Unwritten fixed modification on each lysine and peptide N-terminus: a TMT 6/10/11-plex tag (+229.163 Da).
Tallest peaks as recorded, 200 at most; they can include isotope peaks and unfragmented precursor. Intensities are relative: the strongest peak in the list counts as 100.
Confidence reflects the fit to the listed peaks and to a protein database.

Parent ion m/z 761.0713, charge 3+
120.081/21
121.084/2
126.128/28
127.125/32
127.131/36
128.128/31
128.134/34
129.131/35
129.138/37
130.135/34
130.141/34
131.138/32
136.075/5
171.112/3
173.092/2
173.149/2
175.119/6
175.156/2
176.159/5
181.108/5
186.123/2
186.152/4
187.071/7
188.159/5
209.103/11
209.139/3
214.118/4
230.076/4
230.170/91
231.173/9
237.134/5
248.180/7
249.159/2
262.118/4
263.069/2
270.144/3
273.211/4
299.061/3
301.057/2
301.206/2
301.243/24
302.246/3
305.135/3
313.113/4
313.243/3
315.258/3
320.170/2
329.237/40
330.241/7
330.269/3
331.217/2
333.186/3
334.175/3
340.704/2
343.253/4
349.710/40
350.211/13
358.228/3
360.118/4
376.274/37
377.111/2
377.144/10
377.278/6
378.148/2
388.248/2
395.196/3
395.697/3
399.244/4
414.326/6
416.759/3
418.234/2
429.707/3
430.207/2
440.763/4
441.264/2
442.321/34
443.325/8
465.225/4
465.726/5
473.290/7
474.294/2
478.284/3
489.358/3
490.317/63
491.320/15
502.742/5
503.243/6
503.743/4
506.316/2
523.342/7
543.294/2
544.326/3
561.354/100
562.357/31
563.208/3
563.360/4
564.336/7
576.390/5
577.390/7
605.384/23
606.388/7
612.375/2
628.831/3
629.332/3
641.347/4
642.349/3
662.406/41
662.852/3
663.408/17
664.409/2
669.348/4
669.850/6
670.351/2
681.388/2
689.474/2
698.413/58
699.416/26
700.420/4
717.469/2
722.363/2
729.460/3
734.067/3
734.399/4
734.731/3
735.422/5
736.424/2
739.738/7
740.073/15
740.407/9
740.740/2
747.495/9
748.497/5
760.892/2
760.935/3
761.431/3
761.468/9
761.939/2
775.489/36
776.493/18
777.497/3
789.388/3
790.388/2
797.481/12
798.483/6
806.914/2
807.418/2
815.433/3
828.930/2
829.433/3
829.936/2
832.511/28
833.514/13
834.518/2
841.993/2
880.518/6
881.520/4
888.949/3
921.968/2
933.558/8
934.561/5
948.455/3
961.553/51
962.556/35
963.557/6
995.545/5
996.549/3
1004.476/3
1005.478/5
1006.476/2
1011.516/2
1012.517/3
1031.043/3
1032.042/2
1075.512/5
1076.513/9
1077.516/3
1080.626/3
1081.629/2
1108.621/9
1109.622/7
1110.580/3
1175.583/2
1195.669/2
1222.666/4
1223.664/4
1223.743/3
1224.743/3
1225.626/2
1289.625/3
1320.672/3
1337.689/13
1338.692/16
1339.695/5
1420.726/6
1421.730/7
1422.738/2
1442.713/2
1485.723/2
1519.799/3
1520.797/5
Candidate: VIYGLGEFNDM[+15.9949]VHANK (0.99)
Modifications: oxidation on M11
Chemical formula: C97[13C]8H163N23[15N]2O29S
Error: -2.5 ppm
Explained intensity: 82%
Bond coverage: 15 of 15
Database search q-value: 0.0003
Stretches of unproven order: none
Explained peaks: immonium F (120.08) | immonium F iso1 (121.08) | tag reporter (126.13) | tag reporter (127.13) | tag reporter (127.13) | tag reporter (128.13) | tag reporter (128.13) | tag reporter (129.13) | tag reporter (129.14) | tag reporter (130.14) | tag reporter (130.14) | tag reporter (131.14) | immonium Y (136.08) | internal GL (171.11) | internal HA-CO (181.11) | internal GE (187.07) | internal HA (209.10) | internal VH-CO (209.14) | internal ND (230.08) | whole tag (230.17) | whole tag iso1 (231.17) | internal VH (237.13) | internal FN (262.12) | internal DM[+15.9949] (263.07) | a1 (301.24) | a1 iso1 (302.25) | b1 (329.24) | b1 iso1 (330.24) | internal IYG (334.18) | y4 2+ (349.71) | y4 2+ iso1 (350.21) | y1 (376.27) | internal NDM[+15.9949] (377.11) | internal FND (377.14) | y1 iso1 (377.28) | internal FND iso1 (378.15) | y5 2+ (399.24) | a2 (414.33) | b2 (442.32) | b2 iso1 (443.33) | y2-NH3 (473.29) | y2-NH3 iso1 (474.29) | y2 (490.32) | y2 iso1 (491.32) | y3-NH3 (544.33) | y3 (561.35) | y3 iso1 (562.36) | y3 iso2 (563.36) | a3 (577.39) | b3 (605.38) | b3 iso1 (606.39) | b4 (662.41) | b4 iso1 (663.41) | b4 iso2 (664.41) | y4-NH3 (681.39) | y4 (698.41) | y4 iso1 (699.42) | y4 iso2 (700.42) | prec-CH4SO 3+ (739.74) | prec-CH4SO 3+ iso1 (740.07) | prec-CH4SO 3+ iso2 (740.41) | prec-CH4SO 3+ iso3 (740.74) | a5 (747.50) | a5 iso1 (748.50) | b5 (775.49) | b5 iso1 (776.49) | b5 iso2 (777.50) | y5 (797.48) | y5 iso1 (798.48) | b6 (832.51) | b6 iso1 (833.51) | b6 iso2 (834.52) | y6-CH4SO (880.52) | y6-CH4SO iso1 (881.52) | a7 (933.56) | a7 iso1 (934.56) | b7 (961.55) | b7 iso1 (962.56) | b7 iso2 (963.56) | y7-CH4SO (995.55) | y7-CH4SO iso1 (996.55) | a8 (1080.63) | a8 iso1 (1081.63) | b8 (1108.62) | b8 iso1 (1109.62) | b9 (1222.67) | b9 iso1 (1223.66) | b10 (1337.69) | b10 iso1 (1338.69) | b10 iso2 (1339.70) | b11-CH4SO (1420.73) | b11-CH4SO iso1 (1421.73) | b11-CH4SO iso2 (1422.74) | y11-CH4SO (1442.71) | b12-CH4SO (1519.80) | b12-CH4SO iso1 (1520.80)

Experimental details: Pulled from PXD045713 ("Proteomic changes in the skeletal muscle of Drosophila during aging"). The specimen is from Drosophila melanogaster. The sample: run type: fraction series; strain: w1118; material: thorax (skeletal muscle), male; mixed conditions: age 1 week and 8 weeks; fraction: 4. The digesting enzyme was trypsin. Tandem mass spectra were obtained on Orbitrap Fusion by means of HCD fragmentation.